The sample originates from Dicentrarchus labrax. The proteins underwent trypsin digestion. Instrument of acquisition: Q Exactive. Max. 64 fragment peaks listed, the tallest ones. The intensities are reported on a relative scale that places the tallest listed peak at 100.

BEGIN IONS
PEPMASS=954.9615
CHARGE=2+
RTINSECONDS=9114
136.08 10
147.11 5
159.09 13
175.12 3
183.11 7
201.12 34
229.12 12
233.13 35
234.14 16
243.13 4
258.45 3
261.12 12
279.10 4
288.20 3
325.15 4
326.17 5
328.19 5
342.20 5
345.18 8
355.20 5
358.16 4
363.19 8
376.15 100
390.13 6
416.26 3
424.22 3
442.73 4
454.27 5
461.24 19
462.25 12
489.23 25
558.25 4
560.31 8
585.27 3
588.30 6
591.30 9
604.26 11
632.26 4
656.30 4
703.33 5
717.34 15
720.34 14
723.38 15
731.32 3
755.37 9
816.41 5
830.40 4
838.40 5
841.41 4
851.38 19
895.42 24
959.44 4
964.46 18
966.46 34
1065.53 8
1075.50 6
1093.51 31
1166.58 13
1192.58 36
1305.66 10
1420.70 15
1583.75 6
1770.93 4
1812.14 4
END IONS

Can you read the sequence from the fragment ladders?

Precursor: m/z 954.9615; charge: 2+; neutral mass: 1907.908 Da.

y-ion ladder, read starting at the C-terminus, from H2O plus a proton (19.018):
y1 147.11: +128.09 = K
y2 234.14: +87.03 = S
y3 363.19: +129.05 = E
y4 462.25: +99.06 = V
y5 591.30: +129.05 = E
y6 720.34: +129.04 = E
y7 851.38: +131.04 = M
y8 964.46: +113.08 = L/I
y9 1093.51: +129.05 = E
y10 1192.58: +99.07 = V
y11 1305.66: +113.08 = L/I
y12 1420.70: +115.04 = D
y13 1583.75: +163.05 = Y
The gap from the last y ion to the whole peptide (MH+) is 325.17, which corresponds to an unresolved gap

Start at 1.007 (a proton) and follow the b series from the N-terminus:
b2 229.12: +228.11 = possibly D + L/I, or E + V, or M + P (order not shown)
b3 326.17: +97.05 = P
b4 489.23: +163.06 = Y
b5 604.26: +115.03 = D
b6 717.34: +113.08 = L/I
b7 816.41: +99.07 = V

So far the sequence reads {228.11}PYDLVELMEEVESK, with masses in place of the unread parts. Each L may be isoleucine.

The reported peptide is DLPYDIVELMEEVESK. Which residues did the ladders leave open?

228.11 = DL (calculated 228.111)
Its calculated mass is 1907.907 Da, and the precursor gives 1907.908.

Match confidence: 99%
Explained peaks:
ion	m/z
int(PYD)	376.15
y10+	1192.58
int(PY-CO)	233.13
a2+	201.12
y9+	1093.51
b4+	489.23
y7+	851.38
a4+	461.24
y8+	964.46
y2+	234.14
y12+	1420.70
b6+	717.34
y6+	720.34
y4+	462.25
int(PY)	261.12
b2+	229.12
b5+	604.26
y11+	1305.66
imm. Y	136.08
y5+	591.30
y3+	363.19
y3-H2O+	345.18
y9-H2O+	1075.50
int(MEE)	390.13
y13+	1583.75
int(PYDIV)	588.30
y1+	147.11
int(DIV)	328.19
b3+	326.17
int(IVE)	342.20
b7+	816.41
int(EL)	243.13
int(YD)	279.10
int(EEV)	358.16